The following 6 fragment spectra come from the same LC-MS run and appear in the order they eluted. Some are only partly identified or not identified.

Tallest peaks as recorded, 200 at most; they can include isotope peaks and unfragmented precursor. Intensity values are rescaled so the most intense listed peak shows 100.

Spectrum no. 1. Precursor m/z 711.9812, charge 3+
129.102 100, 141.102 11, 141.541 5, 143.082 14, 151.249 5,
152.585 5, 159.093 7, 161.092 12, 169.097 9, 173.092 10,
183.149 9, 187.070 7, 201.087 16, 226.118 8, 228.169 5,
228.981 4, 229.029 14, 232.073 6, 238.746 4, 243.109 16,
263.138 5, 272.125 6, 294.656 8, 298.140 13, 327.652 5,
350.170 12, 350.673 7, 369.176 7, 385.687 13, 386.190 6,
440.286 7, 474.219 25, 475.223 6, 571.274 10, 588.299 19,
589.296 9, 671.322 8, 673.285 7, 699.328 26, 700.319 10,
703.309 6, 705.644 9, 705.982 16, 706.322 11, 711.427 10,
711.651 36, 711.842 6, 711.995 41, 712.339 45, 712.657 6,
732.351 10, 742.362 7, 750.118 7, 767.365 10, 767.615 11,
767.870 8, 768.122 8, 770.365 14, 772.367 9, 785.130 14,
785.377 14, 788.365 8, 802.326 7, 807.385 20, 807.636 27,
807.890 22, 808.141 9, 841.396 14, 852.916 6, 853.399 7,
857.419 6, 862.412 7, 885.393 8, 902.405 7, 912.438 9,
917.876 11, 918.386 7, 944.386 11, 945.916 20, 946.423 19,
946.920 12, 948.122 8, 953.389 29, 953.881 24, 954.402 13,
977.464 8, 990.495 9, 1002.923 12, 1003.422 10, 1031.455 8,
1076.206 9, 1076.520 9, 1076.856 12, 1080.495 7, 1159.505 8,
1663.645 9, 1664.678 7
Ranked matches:
1. KVAC[Carbamidomethyl]AEEWQESRTEGEHS picked at isotope +1: secure, 99%
Matched intensity: 26%
Fragment assignments:
141.10  b3-H2O++
159.09  imm(W)
228.17  b2
243.11  y2
385.69  b7-H2O++
386.19  b7-H2O++ 13C
673.29  y11++
705.64  parent-H2O+++
705.98  parent-NH3+++
706.32  parent-NH3+++ 13C
711.65  parent+++
770.37  b7-H2O
788.37  b7
802.33  y13++
902.41  y8
917.88  y15++
944.39  y16-H2O++
945.92  b16++
946.42  b16++ 13C
946.92  b16++ 13C2
953.39  y16++
1002.92  y17++
1003.42  y17++ 13C
1031.46  y9
1159.51  y10

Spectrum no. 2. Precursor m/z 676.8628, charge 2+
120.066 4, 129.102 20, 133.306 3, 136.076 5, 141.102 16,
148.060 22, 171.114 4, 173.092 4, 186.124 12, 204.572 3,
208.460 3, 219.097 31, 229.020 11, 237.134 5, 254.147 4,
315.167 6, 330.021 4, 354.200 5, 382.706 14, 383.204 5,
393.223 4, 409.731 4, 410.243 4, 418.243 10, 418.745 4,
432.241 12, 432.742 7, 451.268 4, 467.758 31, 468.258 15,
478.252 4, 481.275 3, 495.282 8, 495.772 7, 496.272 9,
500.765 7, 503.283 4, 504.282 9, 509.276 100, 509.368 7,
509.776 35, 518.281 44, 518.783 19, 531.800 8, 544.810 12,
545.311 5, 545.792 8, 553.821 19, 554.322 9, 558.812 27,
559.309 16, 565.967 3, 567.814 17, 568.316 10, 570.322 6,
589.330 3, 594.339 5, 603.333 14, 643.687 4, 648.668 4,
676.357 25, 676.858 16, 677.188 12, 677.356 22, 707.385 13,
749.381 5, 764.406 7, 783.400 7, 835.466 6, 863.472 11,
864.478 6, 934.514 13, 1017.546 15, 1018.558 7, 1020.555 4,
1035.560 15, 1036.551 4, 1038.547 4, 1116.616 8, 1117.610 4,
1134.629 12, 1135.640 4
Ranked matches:
1. KE[Carbamidomethyl]GVVHGVATVAE: uncertain, 45%
2. K[Carbamidomethyl]EGVVHGVATVAE: outside chance, 25%
3. [Carbamidomethyl]-KEGVVHGVATVAE: outside chance, 15%
Fragment assignments, taking the likeliest candidate:
148.06  y1
171.11  int(VA)
173.09  int(AT)
219.10  y2
237.13  int(VH)
315.17  b2
354.20  b6++
382.71  b7++
393.22  int(GVVH)
432.24  b8++
432.74  b8++ 13C
467.76  b9++
468.26  b9++ 13C
509.28  b10-H2O++
509.78  b10-H2O++ 13C
518.28  b10++
518.78  b10++ 13C
558.81  b11-H2O++
559.31  b11-H2O++ 13C
567.81  b11++
568.32  b11++ 13C
570.32  b5
594.34  b12-H2O++
603.33  b12++
676.86  parent++
677.36  parent++ 13C
707.39  b6
764.41  b7
783.40  y8
863.47  b8
864.48  b8 13C
934.51  b9
1017.55  b10-H2O
1018.56  b10-H2O 13C
1020.56  y11-H2O
1035.56  b10
1038.55  y11
1116.62  b11-H2O
1117.61  b11-H2O 13C
1134.63  b11
1135.64  b11 13C

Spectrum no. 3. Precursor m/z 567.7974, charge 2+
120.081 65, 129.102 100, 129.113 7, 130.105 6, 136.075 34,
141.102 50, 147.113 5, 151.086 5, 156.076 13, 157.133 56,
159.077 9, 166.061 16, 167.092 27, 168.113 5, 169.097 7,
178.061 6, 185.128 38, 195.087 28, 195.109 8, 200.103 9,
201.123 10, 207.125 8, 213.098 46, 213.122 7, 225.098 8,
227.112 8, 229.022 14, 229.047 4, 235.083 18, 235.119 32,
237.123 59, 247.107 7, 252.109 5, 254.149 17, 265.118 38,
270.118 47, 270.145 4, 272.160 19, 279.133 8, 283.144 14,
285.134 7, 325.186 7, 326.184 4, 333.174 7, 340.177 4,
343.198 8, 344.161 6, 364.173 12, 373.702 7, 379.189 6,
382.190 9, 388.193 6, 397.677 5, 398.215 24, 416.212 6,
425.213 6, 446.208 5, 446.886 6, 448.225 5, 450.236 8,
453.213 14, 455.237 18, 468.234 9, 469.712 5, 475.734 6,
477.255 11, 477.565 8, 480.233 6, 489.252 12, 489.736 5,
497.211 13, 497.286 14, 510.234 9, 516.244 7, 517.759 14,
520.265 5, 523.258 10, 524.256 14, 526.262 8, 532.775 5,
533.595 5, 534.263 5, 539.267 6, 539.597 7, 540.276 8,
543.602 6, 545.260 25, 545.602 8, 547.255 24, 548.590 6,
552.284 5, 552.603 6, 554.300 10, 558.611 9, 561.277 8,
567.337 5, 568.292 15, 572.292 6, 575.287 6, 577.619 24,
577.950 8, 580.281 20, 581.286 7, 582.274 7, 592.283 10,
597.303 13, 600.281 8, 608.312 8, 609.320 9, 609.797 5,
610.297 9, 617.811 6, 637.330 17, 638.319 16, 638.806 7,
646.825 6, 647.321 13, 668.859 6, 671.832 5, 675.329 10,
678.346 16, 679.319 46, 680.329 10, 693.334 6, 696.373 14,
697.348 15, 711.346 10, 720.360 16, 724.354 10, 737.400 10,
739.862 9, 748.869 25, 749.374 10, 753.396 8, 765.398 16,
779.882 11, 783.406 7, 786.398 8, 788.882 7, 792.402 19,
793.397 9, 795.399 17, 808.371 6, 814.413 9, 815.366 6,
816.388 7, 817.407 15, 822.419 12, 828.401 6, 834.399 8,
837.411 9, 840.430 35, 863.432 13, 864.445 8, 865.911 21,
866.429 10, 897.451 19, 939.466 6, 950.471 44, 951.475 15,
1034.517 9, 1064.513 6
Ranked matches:
1. ALSALSDLHAH: secure, 99%
Error: -2.4 ppm
Matched intensity: 16%
Fragment assignments:
156.08  y1
157.13  a2
185.13  b2
227.11  y2
254.15  b3-H2O
272.16  b3
325.19  b4-H2O
343.20  b4
364.17  y3
475.73  y9++
477.26  y4
592.28  y5
679.32  y6
680.33  y6 13C
792.40  y7
863.43  y8
950.47  y9
951.48  y9 13C

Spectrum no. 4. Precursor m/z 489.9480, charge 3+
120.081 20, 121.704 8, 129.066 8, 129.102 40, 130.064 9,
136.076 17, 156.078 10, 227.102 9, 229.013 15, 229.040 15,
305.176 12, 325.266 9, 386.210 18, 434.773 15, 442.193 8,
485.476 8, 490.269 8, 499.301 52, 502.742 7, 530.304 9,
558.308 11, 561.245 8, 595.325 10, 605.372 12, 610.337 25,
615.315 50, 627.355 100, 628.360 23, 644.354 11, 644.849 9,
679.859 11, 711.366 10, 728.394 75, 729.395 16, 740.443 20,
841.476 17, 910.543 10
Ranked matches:
1. KN[Deamidated]NTVGLIQLNRP: probable, 85%
2. KNN[Deamidated]TVGLIQLNRP: outside chance, 10%
Error: +1.1 ppm
Matched intensity: 60%
Fragment assignments, taking the likeliest candidate:
227.10  b2-NH3
386.21  y3
442.19  b4-NH3
499.30  y4
610.34  y5-NH3
615.32  b6
627.36  y5
628.36  y5 13C
711.37  b7-NH3
728.39  b7
729.40  b7 13C
740.44  y6
841.48  b8
910.54  y8

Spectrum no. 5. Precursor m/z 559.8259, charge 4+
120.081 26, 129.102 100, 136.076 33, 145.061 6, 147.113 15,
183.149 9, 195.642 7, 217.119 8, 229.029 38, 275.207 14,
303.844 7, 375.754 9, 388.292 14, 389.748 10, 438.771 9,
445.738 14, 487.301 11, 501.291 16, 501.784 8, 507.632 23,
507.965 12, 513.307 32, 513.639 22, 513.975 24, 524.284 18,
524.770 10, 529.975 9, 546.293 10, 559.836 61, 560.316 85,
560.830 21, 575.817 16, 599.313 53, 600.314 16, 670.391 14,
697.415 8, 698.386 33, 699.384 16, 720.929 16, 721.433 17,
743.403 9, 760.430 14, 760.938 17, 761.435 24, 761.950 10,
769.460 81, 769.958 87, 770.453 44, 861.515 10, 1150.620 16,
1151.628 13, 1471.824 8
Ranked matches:
1. KGLQN[Deamidated]GVPGLRLIQQEDIKK picked at isotope +1: probable, 85%
2. KGLQ[Deamidated]NGVPGLRLIQQEDIKK picked at isotope +1: outside chance, 5%
Matched intensity: 58%
Fragment assignments, taking the likeliest candidate:
129.10  y1-H2O
147.11  y1
275.21  y2
388.29  y3
501.29  y8++
513.31  y13+++
513.64  y13+++ 13C
513.98  y13+++ 13C2
524.28  b5-H2O
599.31  b6
600.31  b6 13C
670.39  a7
698.39  b7
699.38  b7 13C
720.93  y12++
721.43  y12++ 13C
743.40  y6-NH3
760.43  y6
760.94  y13-NH3++
761.44  y13-NH3++ 13C
769.46  y13++
769.96  y13++ 13C
770.45  y13++ 13C2

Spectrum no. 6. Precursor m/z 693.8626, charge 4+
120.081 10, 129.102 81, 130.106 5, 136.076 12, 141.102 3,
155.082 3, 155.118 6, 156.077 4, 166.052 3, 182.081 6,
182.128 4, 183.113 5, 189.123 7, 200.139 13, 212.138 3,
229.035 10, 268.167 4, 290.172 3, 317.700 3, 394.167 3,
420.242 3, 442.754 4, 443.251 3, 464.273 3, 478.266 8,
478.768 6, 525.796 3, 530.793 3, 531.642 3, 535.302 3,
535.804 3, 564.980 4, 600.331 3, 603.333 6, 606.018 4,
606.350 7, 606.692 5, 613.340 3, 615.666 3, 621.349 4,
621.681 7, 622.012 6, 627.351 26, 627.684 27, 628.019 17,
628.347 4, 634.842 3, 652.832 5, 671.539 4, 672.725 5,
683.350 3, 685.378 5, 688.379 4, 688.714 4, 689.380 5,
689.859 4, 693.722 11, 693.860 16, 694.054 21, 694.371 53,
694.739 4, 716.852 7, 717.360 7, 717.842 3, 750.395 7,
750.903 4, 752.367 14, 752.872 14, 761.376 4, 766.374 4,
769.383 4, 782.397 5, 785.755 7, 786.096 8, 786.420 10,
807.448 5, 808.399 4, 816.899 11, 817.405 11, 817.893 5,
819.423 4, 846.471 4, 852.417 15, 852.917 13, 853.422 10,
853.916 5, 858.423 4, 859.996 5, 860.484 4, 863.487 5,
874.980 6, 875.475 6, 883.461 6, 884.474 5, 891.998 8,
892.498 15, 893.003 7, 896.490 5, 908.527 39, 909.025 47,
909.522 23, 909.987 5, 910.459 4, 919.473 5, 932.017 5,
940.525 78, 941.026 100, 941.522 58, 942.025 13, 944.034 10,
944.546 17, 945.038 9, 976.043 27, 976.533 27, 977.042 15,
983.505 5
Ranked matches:
1. KSLREAQAALAEAQEDLESERVART picked at isotope +1: probable, 90%
Matched intensity: 11%
Fragment assignments:
442.75  b8++
478.27  b9++
478.77  b9++ 13C
525.80  b10-H2O++
530.79  y9++
634.84  b12++
652.83  y11++
716.85  y12++
717.36  y12++ 13C
752.37  y13++
752.87  y13++ 13C
808.40  y14-NH3++
816.90  y14++
817.41  y14++ 13C
852.42  y15++
852.92  y15++ 13C
853.42  y15++ 13C2
853.92  y15++ 13C3

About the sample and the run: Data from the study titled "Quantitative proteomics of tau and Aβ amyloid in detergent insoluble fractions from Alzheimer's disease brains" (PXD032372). Sample: Homo sapiens. Sarkosyl-insoluble pellets from frontal cortex of Alzheimer's disease brains were analysed by quantitative proteomics to measure amyloid-beta and tau peptides and their modifications. All runs are from AD brains; there is no control group. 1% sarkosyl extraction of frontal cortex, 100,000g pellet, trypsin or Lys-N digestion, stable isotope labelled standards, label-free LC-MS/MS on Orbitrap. Sample conditions: material: frontal cortex; clinical group: Alzheimer's disease. The peptides come from proteins digested with Lys-N. Spectra were acquired by HCD fragmentation; the instrument was Orbitrap Eclipse.